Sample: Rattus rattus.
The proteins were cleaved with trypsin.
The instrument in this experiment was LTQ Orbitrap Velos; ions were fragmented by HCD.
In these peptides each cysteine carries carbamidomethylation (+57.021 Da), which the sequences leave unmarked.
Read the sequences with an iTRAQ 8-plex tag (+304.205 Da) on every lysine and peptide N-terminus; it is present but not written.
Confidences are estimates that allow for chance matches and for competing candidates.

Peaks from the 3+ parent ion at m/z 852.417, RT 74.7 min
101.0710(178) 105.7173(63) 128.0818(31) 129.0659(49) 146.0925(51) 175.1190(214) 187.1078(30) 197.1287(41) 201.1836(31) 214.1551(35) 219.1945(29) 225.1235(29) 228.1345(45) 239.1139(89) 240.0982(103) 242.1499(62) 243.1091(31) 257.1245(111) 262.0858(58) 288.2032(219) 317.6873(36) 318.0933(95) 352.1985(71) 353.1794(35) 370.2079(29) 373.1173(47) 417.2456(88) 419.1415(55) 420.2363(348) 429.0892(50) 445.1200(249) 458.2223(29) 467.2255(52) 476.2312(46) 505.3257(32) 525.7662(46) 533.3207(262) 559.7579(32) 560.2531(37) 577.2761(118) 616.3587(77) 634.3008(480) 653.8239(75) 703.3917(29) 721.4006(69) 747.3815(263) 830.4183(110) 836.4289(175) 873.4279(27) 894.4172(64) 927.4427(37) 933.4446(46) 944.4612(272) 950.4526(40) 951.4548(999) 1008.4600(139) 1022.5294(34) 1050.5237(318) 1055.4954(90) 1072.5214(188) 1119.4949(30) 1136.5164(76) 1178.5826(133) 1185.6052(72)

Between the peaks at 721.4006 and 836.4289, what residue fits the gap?
They sit 115.0283 apart, and that matches aspartate (D) (residue mass 115.0269).

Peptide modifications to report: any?
Yes, report oxidation on M13.

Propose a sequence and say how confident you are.
  DLTSDDVQQLQNM(ox)LGCELR 99%

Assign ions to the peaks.
175.1190 y1, 288.2032 y2, 417.2456 y3, 577.2761 y4, 634.3008 y5, 747.3815 y6, 894.4172 y7, 1008.4600 y8, 1136.5164 y9, 420.2363 b1, 533.3207 b2, 721.4006 b4, 836.4289 b5, 951.4548 b6, 1050.5237 b7, 1178.5826 b8, 560.2531 y4-NH3, 830.4183 y7-CH4SO, 944.4612 y8-CH4SO, 1072.5214 y9-CH4SO, 1119.4949 y9-NH3, 559.7579 y9-H2O 2+, 1185.6052 y10-CH4SO, 616.3587 b3-H2O, 703.3917 b4-H2O, 933.4446 b6-H2O, 505.3257 a2, 1022.5294 a7, 214.1551 int(QL-CO), 228.1345 int(VQ), 242.1499 int(QL), 243.1091 int(QN), 257.1245 int(QQ), 262.0858 int(NM(ox)), 318.0933 int(SDD), 370.2079 int(QQL), 419.1415 int(TSDD), 101.0710 imm(Q)